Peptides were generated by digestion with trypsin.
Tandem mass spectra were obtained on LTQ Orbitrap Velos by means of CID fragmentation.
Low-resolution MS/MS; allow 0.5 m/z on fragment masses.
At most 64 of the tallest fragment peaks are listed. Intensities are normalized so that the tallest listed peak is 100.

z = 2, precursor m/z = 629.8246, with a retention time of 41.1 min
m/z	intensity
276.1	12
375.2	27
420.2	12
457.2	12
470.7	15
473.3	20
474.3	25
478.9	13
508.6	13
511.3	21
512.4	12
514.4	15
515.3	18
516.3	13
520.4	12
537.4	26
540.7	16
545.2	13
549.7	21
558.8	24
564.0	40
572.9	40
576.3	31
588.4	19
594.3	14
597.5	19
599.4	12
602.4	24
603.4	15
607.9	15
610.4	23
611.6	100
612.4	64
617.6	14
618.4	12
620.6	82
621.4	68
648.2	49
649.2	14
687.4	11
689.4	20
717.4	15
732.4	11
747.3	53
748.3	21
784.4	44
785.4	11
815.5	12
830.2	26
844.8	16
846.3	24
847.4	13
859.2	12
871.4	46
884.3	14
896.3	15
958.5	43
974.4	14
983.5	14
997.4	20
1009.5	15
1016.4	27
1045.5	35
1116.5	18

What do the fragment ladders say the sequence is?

Precursor m/z = 629.8246, charge = 2+, neutral mass = 1257.635 Da.

y ions read from the C-terminal end; the starting point is water plus a proton (19.018):
y2 276.1: +257.1 = a gap consistent with A + W, or E + K/Q, or R + T
y3 375.2: +99.1 = V
y4 474.3: +99.1 = V
y6 784.4: +310.1 = a gap consistent with F + Y, or M(+15.99) + Y
y7 871.4: +87.0 = S
y8 958.5: +87.1 = S
y9 1045.5: +87.0 = S
y10 1116.5: +71.0 = A
Last y -> MH+ (whole peptide): 142.1 = possibly A + A

These steps get as far as <142.1>ASSS<310.1>VV<257.1>, leaving the gaps open.

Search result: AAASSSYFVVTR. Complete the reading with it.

AA weighs 142.074, for the gap of 142.1.
YF weighs 310.132, for the gap of 310.1.
TR weighs 257.149, for the gap of 257.1.
Calculated mass 1257.635 Da; observed 1257.635 Da.

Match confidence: firm
Ions assigned: y2 276.1 | y3 375.2 | y4 474.3 | y6 784.4 | y7 871.4 | y8 958.5 | y9 1045.5 | y10 1116.5 | y10^2 558.8 | y11^2 594.3 | b10 983.5 | b6-H2O 457.2 | prec-H2O^2 620.6